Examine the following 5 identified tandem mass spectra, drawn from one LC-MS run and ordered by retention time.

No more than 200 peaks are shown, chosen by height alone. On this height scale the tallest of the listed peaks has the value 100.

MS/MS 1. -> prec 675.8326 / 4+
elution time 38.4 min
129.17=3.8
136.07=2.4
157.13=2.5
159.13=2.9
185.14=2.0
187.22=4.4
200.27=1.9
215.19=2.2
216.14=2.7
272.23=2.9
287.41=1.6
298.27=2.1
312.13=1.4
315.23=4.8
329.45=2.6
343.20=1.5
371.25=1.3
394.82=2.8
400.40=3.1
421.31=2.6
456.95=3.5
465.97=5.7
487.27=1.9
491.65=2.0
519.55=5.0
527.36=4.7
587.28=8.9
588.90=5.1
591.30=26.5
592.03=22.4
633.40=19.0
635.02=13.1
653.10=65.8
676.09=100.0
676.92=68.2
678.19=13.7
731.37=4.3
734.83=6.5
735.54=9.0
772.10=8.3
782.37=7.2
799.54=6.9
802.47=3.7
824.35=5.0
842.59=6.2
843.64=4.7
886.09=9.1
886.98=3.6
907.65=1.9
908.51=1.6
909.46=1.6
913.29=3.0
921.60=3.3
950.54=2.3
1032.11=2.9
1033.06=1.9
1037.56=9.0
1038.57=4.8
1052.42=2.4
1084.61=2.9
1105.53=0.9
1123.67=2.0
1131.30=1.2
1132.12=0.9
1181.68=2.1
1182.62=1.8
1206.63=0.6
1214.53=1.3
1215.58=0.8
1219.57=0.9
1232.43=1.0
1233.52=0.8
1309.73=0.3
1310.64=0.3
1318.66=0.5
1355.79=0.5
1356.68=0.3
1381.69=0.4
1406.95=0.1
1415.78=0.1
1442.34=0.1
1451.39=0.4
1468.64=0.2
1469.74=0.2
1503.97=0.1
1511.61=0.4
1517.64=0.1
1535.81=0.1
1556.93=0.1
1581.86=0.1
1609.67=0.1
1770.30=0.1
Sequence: QAEDTISNASSQLSSPPTSPQSSPRK
Posterior probability: 99%
Other contenders: none
Modified residues: none
Calculated mass: 2699.2998 Da
Mass error: +0.5 ppm
Backbone bonds with an ion: 12 of 25
Protein match: Rap guanine nucleotide exchange factor 2 (Rapgef2, Q8CHG7)
Protein positions: 1101-1126
Fragment ions:
y1-H2O 129.17
b2 200.27
b3-NH3 312.13
b9^2+ 465.97
y4 487.27
y17^3+ or y11^2+ 591.30
y12^2+ 635.02
y19^3+ 653.10
y13^2+ 678.19
y14^2+ 734.83
y7-NH3 782.37
y7 799.54
y16^2+ 842.59
y17^2+ 886.09
y18^2+ 921.60
y10 1084.61
y11 1181.68
y11 13C 1182.62

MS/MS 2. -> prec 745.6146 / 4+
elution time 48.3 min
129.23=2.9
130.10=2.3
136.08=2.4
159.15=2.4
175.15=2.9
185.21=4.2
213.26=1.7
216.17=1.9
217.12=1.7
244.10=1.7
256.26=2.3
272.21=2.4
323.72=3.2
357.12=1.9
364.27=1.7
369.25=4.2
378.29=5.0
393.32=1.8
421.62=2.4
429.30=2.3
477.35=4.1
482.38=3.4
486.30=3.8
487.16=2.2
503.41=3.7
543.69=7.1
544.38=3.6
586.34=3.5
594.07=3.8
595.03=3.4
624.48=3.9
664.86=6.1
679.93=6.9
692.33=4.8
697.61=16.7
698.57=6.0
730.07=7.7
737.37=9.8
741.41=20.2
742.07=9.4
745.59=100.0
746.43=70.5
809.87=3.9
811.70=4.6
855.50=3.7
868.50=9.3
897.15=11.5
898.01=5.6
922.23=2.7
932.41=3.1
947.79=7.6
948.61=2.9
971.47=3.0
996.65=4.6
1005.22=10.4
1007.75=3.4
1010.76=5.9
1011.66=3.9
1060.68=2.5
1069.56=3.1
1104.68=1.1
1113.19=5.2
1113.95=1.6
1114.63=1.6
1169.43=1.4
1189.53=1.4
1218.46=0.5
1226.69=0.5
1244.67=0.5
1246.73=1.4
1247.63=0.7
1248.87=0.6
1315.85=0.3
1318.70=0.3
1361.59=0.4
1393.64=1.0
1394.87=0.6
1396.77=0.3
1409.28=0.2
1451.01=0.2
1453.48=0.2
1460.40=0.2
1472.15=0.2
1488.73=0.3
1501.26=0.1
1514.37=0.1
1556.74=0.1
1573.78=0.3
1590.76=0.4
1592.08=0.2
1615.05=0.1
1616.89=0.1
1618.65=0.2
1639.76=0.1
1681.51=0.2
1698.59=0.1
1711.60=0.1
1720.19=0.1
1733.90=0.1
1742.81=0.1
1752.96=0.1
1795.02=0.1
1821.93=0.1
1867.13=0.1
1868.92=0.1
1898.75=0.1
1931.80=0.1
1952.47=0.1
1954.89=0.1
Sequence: VRHFSQSEDTGNEVFGALHEEQPLPR
Posterior probability: 98%
Other contenders: none
Modified residues: none
Calculated mass: 2978.4271 Da
Mass error: +0.7 ppm
Backbone bonds with an ion: 16 of 25
Protein match: Ral GTPase-activating protein subunit alpha-1 (Ralgapa1, Q6GYP7)
Protein positions: 768-793
Fragment ions:
y1 175.15
b2 256.26
y2 272.21
b6^2+ 378.29
b3 393.32
b7^2+ 421.62
y4 482.38
b8^2+ 486.30
y8^2+ 503.41
b9^2+ 543.69
b12^2+ 679.93
y12^2+ 697.61
b6-H2O 737.37
prec-H2O^4+ 741.41
b20-H2O^3+ or b20-NH3^3+ 742.07
y14^2+ 811.70
y7 or y15^2+ 868.50
y16^2+ 897.15
y17^2+ 947.79
b8 971.47
y18^2+ 1005.22
y19-H2O^2+ 1060.68
y20^2+ 1113.19
b10-H2O 1169.43
y10 1189.53
b11-H2O 1226.69
b11 1244.67
y11 1246.73
y11 13C 1247.63
y12 1393.64

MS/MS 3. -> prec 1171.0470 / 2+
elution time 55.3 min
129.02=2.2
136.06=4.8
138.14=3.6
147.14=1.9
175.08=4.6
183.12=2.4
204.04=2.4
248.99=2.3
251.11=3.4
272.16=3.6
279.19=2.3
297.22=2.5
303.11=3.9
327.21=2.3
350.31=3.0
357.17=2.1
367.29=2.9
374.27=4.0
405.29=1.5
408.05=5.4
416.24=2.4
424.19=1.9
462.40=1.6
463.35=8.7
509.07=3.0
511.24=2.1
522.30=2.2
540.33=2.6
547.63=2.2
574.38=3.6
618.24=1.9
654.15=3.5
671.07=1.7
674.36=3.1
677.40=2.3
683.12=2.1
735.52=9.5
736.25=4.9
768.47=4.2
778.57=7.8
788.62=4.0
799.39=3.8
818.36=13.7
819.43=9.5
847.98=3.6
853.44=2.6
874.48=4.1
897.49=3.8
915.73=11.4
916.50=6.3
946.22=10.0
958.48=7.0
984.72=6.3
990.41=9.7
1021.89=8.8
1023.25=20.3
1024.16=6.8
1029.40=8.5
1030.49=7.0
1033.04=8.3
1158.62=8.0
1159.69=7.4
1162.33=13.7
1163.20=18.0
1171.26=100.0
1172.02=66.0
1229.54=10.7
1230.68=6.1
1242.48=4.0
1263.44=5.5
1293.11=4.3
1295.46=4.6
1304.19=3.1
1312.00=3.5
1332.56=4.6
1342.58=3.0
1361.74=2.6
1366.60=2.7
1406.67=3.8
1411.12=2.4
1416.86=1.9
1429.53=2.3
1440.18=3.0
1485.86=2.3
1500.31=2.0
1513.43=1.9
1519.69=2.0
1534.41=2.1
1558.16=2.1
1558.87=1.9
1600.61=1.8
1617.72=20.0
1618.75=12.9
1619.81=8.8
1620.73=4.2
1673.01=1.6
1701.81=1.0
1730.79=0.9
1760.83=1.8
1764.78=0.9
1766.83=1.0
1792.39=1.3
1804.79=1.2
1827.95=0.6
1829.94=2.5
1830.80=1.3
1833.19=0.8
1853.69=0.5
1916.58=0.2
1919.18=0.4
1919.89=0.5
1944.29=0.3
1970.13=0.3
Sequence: LYSSMSDTNLAEAGLNYHAQR
Posterior probability: 99%
Other contenders: none
Modified residues: none
Calculated mass: 2340.0805 Da
Mass error: -0.4 ppm
Backbone bonds with an ion: 13 of 20
Protein match: Protein bassoon (Bsn, O88737)
Protein positions: 1985-2005
Fragment ions:
Y immonium 136.06
y1 175.08
a2 248.99
y2 303.11
y3-NH3 357.17
y3 374.27
y4 511.24
y5 674.36
y17^2+ 946.22
y8 958.48
b18^2+ 984.72
y9 1029.40
y9 13C 1030.49
y19^2+ 1033.04
y10 1158.62
prec-H2O^2+ 1162.33
y11 1229.54
y11 13C 1230.68
b12-NH3 1295.46
y12 1342.58
b13-NH3 1366.60
y15 1673.01

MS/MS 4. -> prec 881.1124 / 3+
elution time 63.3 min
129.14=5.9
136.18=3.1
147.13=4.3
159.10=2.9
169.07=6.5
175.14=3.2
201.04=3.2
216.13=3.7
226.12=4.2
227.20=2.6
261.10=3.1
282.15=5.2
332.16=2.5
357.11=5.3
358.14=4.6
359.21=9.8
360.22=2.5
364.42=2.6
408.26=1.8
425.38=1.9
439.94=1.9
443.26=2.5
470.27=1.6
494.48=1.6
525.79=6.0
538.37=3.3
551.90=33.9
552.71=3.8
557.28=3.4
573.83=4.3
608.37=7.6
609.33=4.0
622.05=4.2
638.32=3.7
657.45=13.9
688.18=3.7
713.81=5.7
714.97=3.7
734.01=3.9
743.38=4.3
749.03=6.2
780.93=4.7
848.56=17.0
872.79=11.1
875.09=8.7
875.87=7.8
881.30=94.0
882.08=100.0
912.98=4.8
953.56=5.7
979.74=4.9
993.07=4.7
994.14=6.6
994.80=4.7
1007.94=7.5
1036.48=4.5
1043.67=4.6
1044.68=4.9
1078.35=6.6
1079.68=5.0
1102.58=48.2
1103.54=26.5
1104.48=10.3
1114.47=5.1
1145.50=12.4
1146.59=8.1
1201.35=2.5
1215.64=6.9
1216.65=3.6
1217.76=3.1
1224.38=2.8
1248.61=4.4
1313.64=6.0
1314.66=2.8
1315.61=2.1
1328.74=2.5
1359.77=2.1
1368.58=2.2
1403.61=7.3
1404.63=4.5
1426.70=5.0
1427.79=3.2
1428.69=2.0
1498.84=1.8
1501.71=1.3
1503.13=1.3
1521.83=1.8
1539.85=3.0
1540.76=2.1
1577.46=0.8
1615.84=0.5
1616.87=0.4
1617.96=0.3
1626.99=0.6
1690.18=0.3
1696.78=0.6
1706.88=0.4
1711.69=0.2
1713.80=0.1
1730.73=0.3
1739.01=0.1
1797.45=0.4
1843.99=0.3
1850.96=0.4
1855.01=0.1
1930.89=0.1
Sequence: EANKLAEMEEPALLPGENIKDMAK
Posterior probability: 90%
Other contenders: none
Modified residues: none
Calculated mass: 2640.3139 Da
Mass error: +0.6 ppm
Backbone bonds with an ion: 10 of 23
Protein match: Phosphatidylinositol-3,5-bisphosphate 3-phosphatase MTMR2 (Mtmr2, Q9Z2D1)
Protein positions: 66-89
Fragment ions:
y1-H2O 129.14
y1 147.13
y3^2+ 175.14
y3-NH3 332.16
b4 443.26
b5-H2O 538.37
y10^2+ 551.90
y11^2+ 608.37
b11^2+ 622.05
b12^2+ 657.45
b13^2+ 713.81
y20^3+ 734.01
y14^2+ 749.03
prec-H2O^3+ 875.09
y18^2+ 1007.94
y19^2+ 1043.67
y10 1102.58
y10 13C 1103.54
b10 1145.50
b10 13C 1146.59
y11 1215.64
y11 13C 1216.65
b23^2+ 1248.61
b12 1313.64
b12 13C 1314.66
y12 1328.74
b13 1426.70
b13 13C 1427.79
b14-H2O 1521.83
b14 1539.85
b14 13C 1540.76

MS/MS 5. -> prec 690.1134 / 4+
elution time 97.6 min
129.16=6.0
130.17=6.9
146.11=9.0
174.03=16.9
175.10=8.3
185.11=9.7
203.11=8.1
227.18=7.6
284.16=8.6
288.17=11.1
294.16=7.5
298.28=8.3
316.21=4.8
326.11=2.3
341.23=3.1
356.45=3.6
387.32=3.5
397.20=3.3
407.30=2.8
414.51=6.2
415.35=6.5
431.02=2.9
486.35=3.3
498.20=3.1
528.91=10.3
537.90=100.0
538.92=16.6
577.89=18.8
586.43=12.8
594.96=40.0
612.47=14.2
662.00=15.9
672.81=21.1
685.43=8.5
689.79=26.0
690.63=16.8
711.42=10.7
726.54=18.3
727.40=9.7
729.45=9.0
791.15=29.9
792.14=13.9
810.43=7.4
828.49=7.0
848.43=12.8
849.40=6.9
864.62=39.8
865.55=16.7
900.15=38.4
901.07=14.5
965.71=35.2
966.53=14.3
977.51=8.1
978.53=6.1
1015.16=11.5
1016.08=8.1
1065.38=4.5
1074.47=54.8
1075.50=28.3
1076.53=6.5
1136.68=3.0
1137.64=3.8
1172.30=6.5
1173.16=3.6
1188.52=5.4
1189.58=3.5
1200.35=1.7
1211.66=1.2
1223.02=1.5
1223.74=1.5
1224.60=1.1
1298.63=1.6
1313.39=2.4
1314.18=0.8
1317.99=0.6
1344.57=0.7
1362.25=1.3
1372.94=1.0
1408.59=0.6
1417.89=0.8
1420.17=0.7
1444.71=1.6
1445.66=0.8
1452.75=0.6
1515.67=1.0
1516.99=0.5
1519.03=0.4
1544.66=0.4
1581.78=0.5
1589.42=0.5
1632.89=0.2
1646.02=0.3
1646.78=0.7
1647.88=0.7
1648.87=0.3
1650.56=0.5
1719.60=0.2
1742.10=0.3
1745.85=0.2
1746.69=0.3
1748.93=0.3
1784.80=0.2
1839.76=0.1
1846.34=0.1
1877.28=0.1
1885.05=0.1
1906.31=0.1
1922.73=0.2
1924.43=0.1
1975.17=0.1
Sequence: TTLVAGSVVMAFEEVCPERIDLIHK
Posterior probability: 99%
Other contenders: none
Modified residues: none
Calculated mass: 2756.4241 Da
Mass error: +0.1 ppm
Backbone bonds with an ion: 12 of 24
Protein match: AP-3 complex subunit beta-2 (Ap3b2, Q9JME5)
Protein positions: 195-219
Fragment ions:
y1-H2O 129.16
y1-NH3 130.17
b2-H2O 185.11
b2 203.11
y2 284.16
a3 288.17
b3-H2O 298.28
b3 316.21
a4 387.32
b4 415.35
b5 486.35
y10^2+ or b7-H2O 612.47
y11^2+ 662.00
b8-H2O 711.42
y12^2+ 726.54
b8 729.45
y13^2+ 791.15
b9 828.49
y14^2+ 864.62
y15^2+ 900.15
y16^2+ 965.71
y17^2+ 1015.16
y20^2+ 1136.68

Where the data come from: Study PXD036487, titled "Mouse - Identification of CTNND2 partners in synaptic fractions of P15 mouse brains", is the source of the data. Taxonomy: Mus musculus. The study seeks binding partners of the synaptic protein CTNND2 (delta-catenin) in developing synapses. Synaptic membrane fractions from postnatal day 15 mouse brains were immunoprecipitated with an anti-CTNND2 antibody or control rabbit IgG, and the bound proteins were identified by LC-MS/MS. Brain subcellular fractionation gave CHAPS-solubilised synaptic membranes; co-IP used anti-CTNND2 or IgG cross-linked to protein G magnetic beads; on-bead trypsin/LysC digestion; C18 StageTip desalting; LC-MS/MS on an Orbitrap Fusion. Conditions of this sample: strain: Swiss; material: brain synaptic membrane fraction; time: postnatal day 15. The enzyme used for digestion was trypsin. MS2 spectra: HCD, acquired on Orbitrap Fusion. MS2 resolution: low (0.5 m/z tolerance).